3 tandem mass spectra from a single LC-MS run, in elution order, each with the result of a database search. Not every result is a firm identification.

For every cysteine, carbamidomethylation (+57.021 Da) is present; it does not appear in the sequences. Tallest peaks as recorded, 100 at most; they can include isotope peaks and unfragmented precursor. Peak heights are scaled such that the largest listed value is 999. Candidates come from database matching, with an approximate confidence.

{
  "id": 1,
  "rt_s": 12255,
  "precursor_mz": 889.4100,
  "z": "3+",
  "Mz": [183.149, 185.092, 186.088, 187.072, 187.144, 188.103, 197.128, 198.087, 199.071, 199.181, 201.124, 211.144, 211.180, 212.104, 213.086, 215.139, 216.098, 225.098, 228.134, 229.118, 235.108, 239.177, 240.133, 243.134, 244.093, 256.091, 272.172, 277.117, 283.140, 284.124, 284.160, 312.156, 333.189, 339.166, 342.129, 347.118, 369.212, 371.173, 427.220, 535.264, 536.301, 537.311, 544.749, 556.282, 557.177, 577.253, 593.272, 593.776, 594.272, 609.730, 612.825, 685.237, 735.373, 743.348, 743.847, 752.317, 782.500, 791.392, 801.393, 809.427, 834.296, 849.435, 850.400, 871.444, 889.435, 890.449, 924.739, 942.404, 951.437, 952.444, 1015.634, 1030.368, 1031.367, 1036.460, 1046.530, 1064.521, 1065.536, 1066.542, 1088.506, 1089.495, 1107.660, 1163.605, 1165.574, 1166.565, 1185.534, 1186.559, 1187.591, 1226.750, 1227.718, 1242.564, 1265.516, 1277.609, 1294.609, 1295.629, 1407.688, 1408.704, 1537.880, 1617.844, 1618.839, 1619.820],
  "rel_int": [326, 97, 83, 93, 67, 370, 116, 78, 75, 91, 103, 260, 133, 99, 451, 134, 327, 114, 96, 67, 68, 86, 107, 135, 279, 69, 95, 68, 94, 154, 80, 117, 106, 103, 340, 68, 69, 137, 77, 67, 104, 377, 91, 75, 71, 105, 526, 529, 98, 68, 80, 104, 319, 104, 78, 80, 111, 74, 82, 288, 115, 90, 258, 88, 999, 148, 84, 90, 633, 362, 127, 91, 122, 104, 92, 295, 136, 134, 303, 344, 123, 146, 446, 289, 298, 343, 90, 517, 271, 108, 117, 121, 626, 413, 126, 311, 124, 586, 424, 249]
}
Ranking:
1. NTGDADQWCPLLETLTDAEMEKK with an M+1 precursor: 0.90
Calculated mass: 2664.2047 Da
Matched peaks: 188.103 (a2) | 198.087 (b2-H2O) | 199.071 (b2-NH3) | 216.098 (b2) | 244.093 (int GDA) | 256.091 (b3-NH3) | 371.173 (int CPL) | 557.177 (b6-NH3) | 685.237 (b7-NH3) | 735.373 (y6) | 809.427 (y14++) | 850.400 (y7) | 951.437 (y8) | 952.444 (y8 iso1) | 1030.368 (b9-H2O) | 1031.367 (b9-NH3) | 1046.530 (y9-H2O) | 1064.521 (y9) | 1165.574 (y10) | 1277.609 (y11-NH3) | 1294.609 (y11) | 1407.688 (y12) | 1617.844 (y14) | 1618.839 (y14 iso1)

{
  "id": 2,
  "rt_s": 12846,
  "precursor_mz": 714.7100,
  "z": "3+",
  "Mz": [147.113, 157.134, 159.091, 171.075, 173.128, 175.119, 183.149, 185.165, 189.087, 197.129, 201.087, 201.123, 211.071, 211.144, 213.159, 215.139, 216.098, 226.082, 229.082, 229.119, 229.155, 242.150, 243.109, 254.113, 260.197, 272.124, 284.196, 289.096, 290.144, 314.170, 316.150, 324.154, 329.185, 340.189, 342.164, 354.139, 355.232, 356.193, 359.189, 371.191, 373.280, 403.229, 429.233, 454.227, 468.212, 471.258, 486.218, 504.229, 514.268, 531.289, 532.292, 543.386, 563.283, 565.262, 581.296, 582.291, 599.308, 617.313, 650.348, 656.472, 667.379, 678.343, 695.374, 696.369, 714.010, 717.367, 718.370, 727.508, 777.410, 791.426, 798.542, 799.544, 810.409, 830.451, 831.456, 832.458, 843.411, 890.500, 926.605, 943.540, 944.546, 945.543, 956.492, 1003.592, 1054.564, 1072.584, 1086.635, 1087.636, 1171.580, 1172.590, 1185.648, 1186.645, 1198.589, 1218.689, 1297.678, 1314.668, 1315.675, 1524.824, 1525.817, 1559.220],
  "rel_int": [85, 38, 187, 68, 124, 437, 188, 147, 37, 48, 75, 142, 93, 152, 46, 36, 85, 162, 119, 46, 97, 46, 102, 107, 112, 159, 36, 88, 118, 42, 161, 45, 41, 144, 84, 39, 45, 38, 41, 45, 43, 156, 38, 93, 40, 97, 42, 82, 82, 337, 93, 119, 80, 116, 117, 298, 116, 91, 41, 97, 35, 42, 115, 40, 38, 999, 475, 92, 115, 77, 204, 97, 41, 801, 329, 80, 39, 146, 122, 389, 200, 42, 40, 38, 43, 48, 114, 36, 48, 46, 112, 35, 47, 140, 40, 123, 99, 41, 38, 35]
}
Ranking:
1. TSTVDLPIENQLLWQIDR with an M+1 precursor: 0.90
Calculated mass: 2140.1164 Da
Matched peaks: 159.091 (Imm-W) | 171.075 (b2-H2O) | 173.128 (int TV-CO) | 175.119 (y1) | 183.149 (int LP-CO) | 189.087 (b2) | 201.123 (int TV) | 211.144 (int LP) | 229.119 (int DL) | 242.150 (int QL) | 243.109 (int NQ) | 272.124 (b3-H2O) | 290.144 (y2) | 316.150 (int TVD) | 340.189 (int PIE) | 355.232 (int QLL) | 356.193 (int NQL) | 359.189 (y5++) | 371.191 (b4-H2O) | 403.229 (y3) | 429.233 (int TVDL) | 454.227 (int PIEN) | 486.218 (b5-H2O) | 504.229 (b5) | 514.268 (y4-NH3) | 531.289 (y4) | 532.292 (y4 iso1) | 582.291 (int PIENQ) | 599.308 (b6-H2O) | 617.313 (b6) | 695.374 (int PIENQL) | 717.367 (y5) | 718.370 (y5 iso1) | 830.451 (y6) | 831.456 (y6 iso1) | 832.458 (y6 iso2) | 943.540 (y7) | 944.546 (y7 iso1) | 945.543 (y7 iso2) | 956.492 (b9) | 1054.564 (y8-NH3) | 1185.648 (y9) | 1186.645 (y9 iso1) | 1198.589 (b11) | 1314.668 (y10) | 1315.675 (y10 iso1) | 1524.824 (y12) | 1525.817 (y12 iso1)

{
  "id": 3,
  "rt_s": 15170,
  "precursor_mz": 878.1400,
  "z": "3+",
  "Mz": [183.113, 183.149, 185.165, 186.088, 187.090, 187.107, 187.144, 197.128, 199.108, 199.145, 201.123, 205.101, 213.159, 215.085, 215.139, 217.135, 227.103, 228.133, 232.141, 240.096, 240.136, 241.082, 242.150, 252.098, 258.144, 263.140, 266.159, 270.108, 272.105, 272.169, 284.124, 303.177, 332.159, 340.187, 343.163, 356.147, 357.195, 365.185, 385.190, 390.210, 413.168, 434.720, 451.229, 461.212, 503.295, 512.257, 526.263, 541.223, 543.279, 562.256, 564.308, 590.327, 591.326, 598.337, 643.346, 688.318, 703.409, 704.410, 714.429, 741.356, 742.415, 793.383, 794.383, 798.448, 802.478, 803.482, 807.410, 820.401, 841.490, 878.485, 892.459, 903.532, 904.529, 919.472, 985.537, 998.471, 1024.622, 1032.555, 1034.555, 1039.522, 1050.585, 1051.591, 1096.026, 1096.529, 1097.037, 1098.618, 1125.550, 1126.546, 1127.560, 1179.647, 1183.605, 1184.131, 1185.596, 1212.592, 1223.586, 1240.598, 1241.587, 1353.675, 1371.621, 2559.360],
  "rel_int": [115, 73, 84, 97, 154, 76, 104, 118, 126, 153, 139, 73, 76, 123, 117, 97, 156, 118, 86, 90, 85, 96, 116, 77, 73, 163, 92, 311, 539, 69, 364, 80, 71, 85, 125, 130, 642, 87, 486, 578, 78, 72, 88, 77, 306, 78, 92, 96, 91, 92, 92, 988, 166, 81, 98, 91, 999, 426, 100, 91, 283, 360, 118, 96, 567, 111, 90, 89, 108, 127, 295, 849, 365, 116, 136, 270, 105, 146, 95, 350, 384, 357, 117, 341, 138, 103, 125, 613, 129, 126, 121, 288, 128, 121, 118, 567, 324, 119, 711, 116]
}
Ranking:
1. VVFGPELVSLGPEEQFTVLSLSAGR with an M+1 precursor: 0.75
2. VVFGPELVSLGPEEQ(+0.98)FTVLSLSAGR: 0.15
The 1 Da shift has two readings: isotope or deamidation.
Matched peaks under the best match: 199.145 (b2) | 232.141 (y2) | 240.136 (int SLG-H2O) | 258.144 (int SLG) | 284.124 (int GPE) | 303.177 (y3) | 340.187 (int PEL) | 356.147 (int PEE) | 390.210 (y4) | 413.168 (int GPEE) | 503.295 (y5) | 590.327 (y6) | 591.326 (y6 iso1) | 703.409 (y7) | 704.410 (y7 iso1) | 742.415 (b7) | 802.478 (y8) | 803.482 (y8 iso1) | 841.490 (b8) | 903.532 (y9) | 904.529 (y9 iso1) | 1050.585 (y10) | 1051.591 (y10 iso1) | 1098.618 (b11)

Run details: This one is from Homo sapiens. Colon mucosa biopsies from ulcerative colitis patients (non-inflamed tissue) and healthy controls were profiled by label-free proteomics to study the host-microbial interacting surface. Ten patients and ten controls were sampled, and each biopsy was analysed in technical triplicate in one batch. Sample details: material: colon mucosa biopsy (sigmoid); clinical group: ulcerative colitis (non-inflamed tissue); method: nanoLC C18, Q Exactive Plus, positive DDA, label-free. Enzyme used for proteolysis: trypsin. Fragmentation used: HCD.